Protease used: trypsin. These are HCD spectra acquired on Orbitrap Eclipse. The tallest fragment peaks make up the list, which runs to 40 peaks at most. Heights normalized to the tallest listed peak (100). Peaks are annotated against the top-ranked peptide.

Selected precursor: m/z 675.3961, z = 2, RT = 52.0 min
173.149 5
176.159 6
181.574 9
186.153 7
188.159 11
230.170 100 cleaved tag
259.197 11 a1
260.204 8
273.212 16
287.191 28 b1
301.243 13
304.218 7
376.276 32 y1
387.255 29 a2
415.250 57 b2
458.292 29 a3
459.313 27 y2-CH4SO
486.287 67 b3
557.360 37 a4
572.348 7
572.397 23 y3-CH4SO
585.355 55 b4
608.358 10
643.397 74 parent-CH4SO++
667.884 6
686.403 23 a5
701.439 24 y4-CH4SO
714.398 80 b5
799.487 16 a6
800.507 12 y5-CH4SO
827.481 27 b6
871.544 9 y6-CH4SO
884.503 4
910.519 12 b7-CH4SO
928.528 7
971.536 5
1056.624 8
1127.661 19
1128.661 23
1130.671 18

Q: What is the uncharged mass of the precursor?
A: Neutral mass: 1348.778 Da; formula: (m/z − 1.00728) × 2.

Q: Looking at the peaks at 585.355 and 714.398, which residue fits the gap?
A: Gap of 129.043 observed, consistent with residue mass 129.043 for glutamate (E).

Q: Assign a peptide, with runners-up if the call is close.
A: [+229.1629]-GQAVELM[+15.9949]K[+229.1629] (prob. 99%)

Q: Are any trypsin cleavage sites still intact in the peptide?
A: No, none.